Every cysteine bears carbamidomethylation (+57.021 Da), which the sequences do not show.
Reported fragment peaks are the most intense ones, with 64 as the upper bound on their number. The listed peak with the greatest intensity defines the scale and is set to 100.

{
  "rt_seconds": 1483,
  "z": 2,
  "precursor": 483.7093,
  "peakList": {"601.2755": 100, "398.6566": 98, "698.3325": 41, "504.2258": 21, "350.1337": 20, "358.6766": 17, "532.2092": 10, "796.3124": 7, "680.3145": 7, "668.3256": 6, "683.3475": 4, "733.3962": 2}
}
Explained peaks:
y5^2	350.1337
y6	796.3124
y6^2	398.6566
b5	532.2092
y4-H3PO4	504.2258
y5-H3PO4	601.2755
y6-H3PO4	698.3325
Proposed sequence: GLPPS[+79.9663]MER
Confidence: high, 90%
Close rivals: n/a
Mods: phosphorylation on S5
Molecular formula: C37H64N11O15PS
Monoisotopic mass: 965.4042 Da
Mass error: -0.1 ppm
Explained intensity: 89%
Bonds covered: 3 of 7
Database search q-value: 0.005
Source protein: RNA-binding motif protein, X chromosome (RBMX, P38159)
Residues: 348-355
Protein's organism: Homo sapiens
Precursor neutral mass: 965.404 Da
Stretches of unproven order: G1-L2, P4-S5, M6-R8

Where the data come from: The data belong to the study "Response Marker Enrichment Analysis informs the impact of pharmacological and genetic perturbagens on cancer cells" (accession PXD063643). Species sampled: Homo sapiens. Sample conditions: strain: HL-60; material: acute myeloid leukaemia cell line cells; health: acute myeloid leukaemia; treatment: cytarabine; dose: 2 µM; time: 2 h; extract: phosphopeptide enrichment (TiO2). Enzyme: trypsin. Data were collected on Q Exactive.